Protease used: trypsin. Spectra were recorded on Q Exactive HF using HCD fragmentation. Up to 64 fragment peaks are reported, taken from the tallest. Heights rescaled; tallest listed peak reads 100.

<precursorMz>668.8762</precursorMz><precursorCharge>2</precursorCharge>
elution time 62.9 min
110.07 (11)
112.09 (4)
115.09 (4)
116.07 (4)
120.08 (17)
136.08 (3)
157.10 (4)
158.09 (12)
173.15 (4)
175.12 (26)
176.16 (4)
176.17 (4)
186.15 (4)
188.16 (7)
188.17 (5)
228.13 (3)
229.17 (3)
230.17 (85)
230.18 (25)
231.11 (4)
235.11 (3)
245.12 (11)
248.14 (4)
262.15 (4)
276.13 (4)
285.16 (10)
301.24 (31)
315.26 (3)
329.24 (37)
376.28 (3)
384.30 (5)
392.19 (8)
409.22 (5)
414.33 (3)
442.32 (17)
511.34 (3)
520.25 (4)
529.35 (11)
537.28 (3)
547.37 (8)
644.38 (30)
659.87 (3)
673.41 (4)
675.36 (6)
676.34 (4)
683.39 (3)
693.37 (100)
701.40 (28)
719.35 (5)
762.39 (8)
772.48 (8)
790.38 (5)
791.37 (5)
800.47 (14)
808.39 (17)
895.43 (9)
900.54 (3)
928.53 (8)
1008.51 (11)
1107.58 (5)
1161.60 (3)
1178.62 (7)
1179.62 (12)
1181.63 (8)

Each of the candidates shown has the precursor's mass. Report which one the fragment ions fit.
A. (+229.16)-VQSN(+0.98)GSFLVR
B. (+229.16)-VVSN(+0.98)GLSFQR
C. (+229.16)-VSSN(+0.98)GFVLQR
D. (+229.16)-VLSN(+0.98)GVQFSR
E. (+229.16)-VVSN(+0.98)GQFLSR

The answer is D.

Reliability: 0.99
Matched peaks: 112.09 [imm(R-NH3)], 120.08 [imm(F)], 157.10 [int. GV], 158.09 [y1-NH3], 175.12 [y1], 228.13 [int. VQ], 230.17 [cleaved tag], 235.11 [int. FS], 245.12 [y2-NH3], 248.14 [int. QF-CO], 262.15 [y2], 276.13 [int. QF], 285.16 [int. GVQ], 301.24 [a1], 329.24 [b1], 392.19 [y3-NH3], 409.22 [y3], 414.33 [a2], 442.32 [b2], 511.34 [b3-H2O], 520.25 [y4-NH3], 529.35 [b3], 537.28 [y4], 644.38 [b4], 659.87 [precursor-H2O++], 673.41 [a5], 675.36 [y6-H2O], 676.34 [y6-NH3], 683.39 [b5-H2O], 693.37 [y6], 701.40 [b5], 772.48 [a6], 790.38 [y7-H2O], 791.37 [y7-NH3], 800.47 [b6], 808.39 [y7], 895.43 [y8], 900.54 [a7], 928.53 [b7], 1008.51 [y9]